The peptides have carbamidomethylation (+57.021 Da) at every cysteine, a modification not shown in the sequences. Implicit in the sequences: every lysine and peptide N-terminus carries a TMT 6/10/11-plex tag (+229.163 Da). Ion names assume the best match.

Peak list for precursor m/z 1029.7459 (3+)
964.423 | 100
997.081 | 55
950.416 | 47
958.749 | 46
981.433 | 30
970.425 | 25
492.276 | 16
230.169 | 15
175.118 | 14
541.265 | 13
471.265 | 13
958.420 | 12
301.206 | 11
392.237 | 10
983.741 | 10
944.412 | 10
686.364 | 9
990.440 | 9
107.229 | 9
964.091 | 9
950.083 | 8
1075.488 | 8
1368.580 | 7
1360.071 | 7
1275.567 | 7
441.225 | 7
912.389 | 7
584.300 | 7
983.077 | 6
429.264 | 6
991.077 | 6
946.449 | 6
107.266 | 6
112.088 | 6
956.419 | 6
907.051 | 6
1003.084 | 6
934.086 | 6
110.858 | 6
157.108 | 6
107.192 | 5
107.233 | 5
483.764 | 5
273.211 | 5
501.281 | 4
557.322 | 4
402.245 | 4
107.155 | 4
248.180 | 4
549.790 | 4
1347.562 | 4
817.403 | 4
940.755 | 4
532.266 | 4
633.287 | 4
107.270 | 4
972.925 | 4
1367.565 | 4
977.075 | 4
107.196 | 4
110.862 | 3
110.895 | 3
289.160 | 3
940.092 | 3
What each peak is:
112.088: R-NH3 immonium
157.108: y_1-H2O
175.118: y_1
230.169: cleaved tag
273.211: a_1
289.160: y_2
301.206: b_1
392.237: y_6-H3PO4++
402.245: y_3
429.264: b_2
441.225: y_6++
471.265: y_4-H3PO4
492.276: y_8-H3PO4++
541.265: y_8++
549.790: y_9-H3PO4++
557.322: b_3
633.287: y_10-H3PO4++
686.364: b_4
817.403: b_5
946.449: b_6
997.081: prec-H3PO4+++
1075.488: b_7
1275.567: b_9
Interpretation: AQQEMEEAECCES[+79.9663]DAERRS[+79.9663]LNR
P(correct): 99%
Other possibilities: n/a
Mods: phosphorylation on S13 and phosphorylation on S19 | Chemical formula: C110[13C]4H190N37[15N]O52P2S3 | Monoisotopic mass: 3086.2133 Da | Matched intensity: 33% | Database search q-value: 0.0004 | Source protein: Bile salt export pump (abcb11b, A0A8M1RNN7) | Residues: 679-700 | Residues whose order the peaks leave open: A8-E9, C10-D14, A15-E16, R17-S19

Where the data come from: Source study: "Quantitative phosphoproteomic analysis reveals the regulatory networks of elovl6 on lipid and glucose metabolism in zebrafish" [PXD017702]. The origin of the sample is Danio rerio. The sample was digested using trypsin. Fragmentation was carried out by HCD, with Q Exactive Plus as the instrument.